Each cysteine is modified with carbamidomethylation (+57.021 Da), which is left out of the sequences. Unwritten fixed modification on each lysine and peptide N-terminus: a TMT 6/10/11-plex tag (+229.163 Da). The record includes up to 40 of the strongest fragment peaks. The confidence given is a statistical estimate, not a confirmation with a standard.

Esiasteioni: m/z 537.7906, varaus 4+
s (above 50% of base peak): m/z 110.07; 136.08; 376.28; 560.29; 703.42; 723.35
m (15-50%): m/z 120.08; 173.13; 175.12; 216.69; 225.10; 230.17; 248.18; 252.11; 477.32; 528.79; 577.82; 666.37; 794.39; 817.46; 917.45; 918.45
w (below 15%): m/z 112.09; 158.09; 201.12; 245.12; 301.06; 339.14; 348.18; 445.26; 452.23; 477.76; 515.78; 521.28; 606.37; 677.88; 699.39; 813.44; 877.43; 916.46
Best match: ASGN[+0.9840]YATVISHNPETK (0.98)
Mods: deamidation on N4
Theoretical neutral mass: 2147.1264 Da
Precursor neutral mass: 2147.133 Da
Residues whose order the peaks leave open: A1-G3, T7-V8
Peak labels:
110.07 → imm(H)
136.08 → imm(Y)
173.13 → int. TV-CO
201.12 → int. TV
225.10 → int. SH
230.17 → tag ion
252.11 → int. HN
339.14 → int. SHN
376.28 → y1+
445.26 → b3+
452.23 → int. ISHN
477.32 → y2+
477.76 → y6++
521.28 → y7++
560.29 → b4+
577.82 → y8++
606.37 → y3+
677.88 → y10++
703.42 → y4+
723.35 → b5+
794.39 → b6+
817.46 → y5+
877.43 → b7-H2O+

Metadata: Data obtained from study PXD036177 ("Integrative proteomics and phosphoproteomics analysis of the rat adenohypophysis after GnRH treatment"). Organism: Rattus norvegicus. Sample details: material: adenohypophysis; multiplexed conditions: negative control and GnRH (gonadorelin) treated. enzyme=trypsin. Fragment spectra were generated by HCD and measured on Q Exactive HF.